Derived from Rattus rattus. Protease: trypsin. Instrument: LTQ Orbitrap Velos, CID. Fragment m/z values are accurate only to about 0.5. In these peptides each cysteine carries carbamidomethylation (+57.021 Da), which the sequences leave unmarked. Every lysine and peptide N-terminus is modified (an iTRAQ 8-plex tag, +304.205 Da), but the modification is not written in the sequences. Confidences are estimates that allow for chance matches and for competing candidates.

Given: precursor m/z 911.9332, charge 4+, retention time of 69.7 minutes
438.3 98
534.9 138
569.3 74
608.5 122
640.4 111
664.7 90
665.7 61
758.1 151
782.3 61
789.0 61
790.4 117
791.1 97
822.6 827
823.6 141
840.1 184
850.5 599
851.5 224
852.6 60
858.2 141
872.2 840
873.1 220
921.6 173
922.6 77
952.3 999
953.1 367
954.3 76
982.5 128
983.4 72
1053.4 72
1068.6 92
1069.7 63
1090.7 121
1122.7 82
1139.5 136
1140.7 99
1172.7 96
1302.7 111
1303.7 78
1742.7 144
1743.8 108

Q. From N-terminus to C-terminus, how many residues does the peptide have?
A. It has 27 residues.

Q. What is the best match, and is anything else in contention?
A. LRSYEDM[Oxidation]IGEEVPPDQYYW[Dioxidation]APLAQHER (fairly high, 90%)

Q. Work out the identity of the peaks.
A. b6^2+ at 534.9, y4 at 569.3, b7^2+ at 608.5, y5 at 640.4, b8^2+ at 664.7, b10^2+ at 758.1, b11^2+ at 822.6, y7 at 850.5, y7 M+1 at 851.5, b12^2+ at 872.2, y8 at 921.6, y8 M+1 at 922.6, y15^2+ at 952.3, b6 at 1068.6, b6 M+1 at 1069.7, b16^2+ at 1090.7, y9 at 1139.5, y9 M+1 at 1140.7, y10 at 1302.7, y10 M+1 at 1303.7

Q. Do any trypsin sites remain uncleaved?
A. Total missed: 1 (after R2).

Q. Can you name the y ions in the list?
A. y4, y5, y7, y8, y9, y10 and y15.

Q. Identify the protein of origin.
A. Catenin delta 1 (Ctnnd1, A0ABK0LIE1, Rattus norvegicus), residues 318 to 344.

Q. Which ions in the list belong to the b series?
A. b6, b7, b8, b10, b11, b12 and b16.